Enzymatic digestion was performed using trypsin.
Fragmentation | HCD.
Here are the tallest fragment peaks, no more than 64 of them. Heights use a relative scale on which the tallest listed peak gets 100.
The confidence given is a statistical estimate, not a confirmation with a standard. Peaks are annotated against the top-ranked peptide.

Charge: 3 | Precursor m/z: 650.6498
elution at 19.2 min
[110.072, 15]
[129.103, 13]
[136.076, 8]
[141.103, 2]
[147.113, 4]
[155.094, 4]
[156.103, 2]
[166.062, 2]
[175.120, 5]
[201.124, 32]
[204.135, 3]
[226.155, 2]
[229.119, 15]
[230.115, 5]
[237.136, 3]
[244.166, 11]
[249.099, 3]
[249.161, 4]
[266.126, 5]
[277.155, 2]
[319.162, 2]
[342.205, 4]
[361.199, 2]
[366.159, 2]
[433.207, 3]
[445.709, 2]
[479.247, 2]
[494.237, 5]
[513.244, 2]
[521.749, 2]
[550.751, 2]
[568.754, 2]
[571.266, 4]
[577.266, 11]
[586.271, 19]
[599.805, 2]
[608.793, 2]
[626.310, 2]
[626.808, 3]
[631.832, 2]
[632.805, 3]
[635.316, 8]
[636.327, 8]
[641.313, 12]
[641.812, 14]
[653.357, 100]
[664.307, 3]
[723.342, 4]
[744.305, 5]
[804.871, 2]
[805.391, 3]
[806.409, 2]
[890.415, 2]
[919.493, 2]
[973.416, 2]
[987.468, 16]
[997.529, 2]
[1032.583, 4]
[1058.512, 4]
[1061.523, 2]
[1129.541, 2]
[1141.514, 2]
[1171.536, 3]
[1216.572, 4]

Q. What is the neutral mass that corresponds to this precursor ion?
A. 1948.928 Da = 3 × (m/z − 1.00728).

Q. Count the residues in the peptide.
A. It contains 17 residues.

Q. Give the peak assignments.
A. imm H 110.072; y1-H2O 129.103; imm Y 136.076; y1 147.113; a2 201.124; y2-H2O 226.155; b2 229.119; int SAA 230.115; y2 244.166; b3 342.205; y7(2+) 445.709; y8(2+) 494.237; y11(2+) 608.793; y12-NH3(2+) 664.307; y13(2+) 723.342; int PHENEH 744.305; y14(2+) 804.871; y7 890.415; y8 987.468; y9 1058.512; y10 1129.541; y11 1216.572

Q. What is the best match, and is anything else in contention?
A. DIIYTQSAAPHENEHPK (prob. 0.99)

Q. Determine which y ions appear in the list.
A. y1, y2, y7, y8, y9, y10, y11, y13 and y14.

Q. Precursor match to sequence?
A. With a calculated m/z of 650.6499, the error comes to -0.2 ppm.

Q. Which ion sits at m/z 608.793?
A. That's y11(2+) at m/z 608.793, in other words the last 11 residues (SAAPHENEHPK), charge 2+.

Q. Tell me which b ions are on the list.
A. b2 and b3.